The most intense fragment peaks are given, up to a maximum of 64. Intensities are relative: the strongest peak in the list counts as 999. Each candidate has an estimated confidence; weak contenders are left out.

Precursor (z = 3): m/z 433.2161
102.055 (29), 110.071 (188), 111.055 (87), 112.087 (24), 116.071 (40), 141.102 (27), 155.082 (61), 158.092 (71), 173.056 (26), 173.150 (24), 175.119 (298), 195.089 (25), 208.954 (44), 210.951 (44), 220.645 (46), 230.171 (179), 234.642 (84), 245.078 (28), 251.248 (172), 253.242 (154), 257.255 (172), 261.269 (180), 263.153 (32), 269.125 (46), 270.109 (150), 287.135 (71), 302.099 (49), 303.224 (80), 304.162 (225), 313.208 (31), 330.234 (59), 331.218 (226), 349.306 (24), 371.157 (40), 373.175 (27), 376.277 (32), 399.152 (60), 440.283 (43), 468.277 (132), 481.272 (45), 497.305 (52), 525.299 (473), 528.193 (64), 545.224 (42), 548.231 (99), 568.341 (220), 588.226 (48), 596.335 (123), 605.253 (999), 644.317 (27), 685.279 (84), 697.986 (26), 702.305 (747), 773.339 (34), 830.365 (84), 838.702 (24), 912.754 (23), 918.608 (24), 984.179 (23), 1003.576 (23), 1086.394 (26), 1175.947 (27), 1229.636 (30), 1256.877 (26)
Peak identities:
| m/z | ion |
|---|---|
| 175.12 | y1+ |
| 304.16 | y2+ |
| 548.23 | y4+ |
| 605.25 | y5+ |
| 702.31 | y6+ |
| 773.34 | y7+ |
| 830.37 | y8+ |
| 331.22 | b1+ |
| 468.28 | b2+ |
| 234.64 | b2++ |
| 525.30 | b3+ |
| 263.15 | b3++ |
| 596.34 | b4+ |
| 158.09 | y1-NH3+ |
| 287.14 | y2-NH3+ |
| 588.23 | y5-NH3+ |
| 685.28 | y6-NH3+ |
| 303.22 | a1+ |
| 440.28 | a2+ |
| 497.31 | a3+ |
| 568.34 | a4+ |
| 155.08 | int(PG) |
| 173.06 | int(GD) |
| 195.09 | int(HG) |
| 245.08 | int(DE) |
| 270.11 | int(PGD) |
| 302.10 | int(GDE) |
| 399.15 | int(PGDE) |
| 528.19 | int(PGDEE) |
| 102.06 | imm(E) |
| 110.07 | imm(H) |
| 112.09 | imm(R-NH3) |
| 230.17 | tag ion |
Call: (tmt)-THGAPGDEER (99%)
PTMs: a TMT 6/10/11-plex tag on the N-terminus
Elemental formula: C50[13C]4H85N16[15N]O20
Theoretical neutral mass: 1296.6261 Da
Error: +0.3 ppm
Bond coverage: 8 of 9
Measured neutral mass: 1296.626 Da
Order taken from the database: D7-E8

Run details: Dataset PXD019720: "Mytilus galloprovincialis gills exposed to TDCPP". Source species: Mytilus galloprovincialis. Sample conditions: run type: fraction series; material: gills; mixed conditions: control, solvent control (acetone) and TDCPP 10 µg/L at 7 and 28 days; extract: high pH reversed-phase peptide fraction; fraction: fraction 1. The protein sample was treated with trypsin for digestion. Data were collected on LTQ Orbitrap Elite.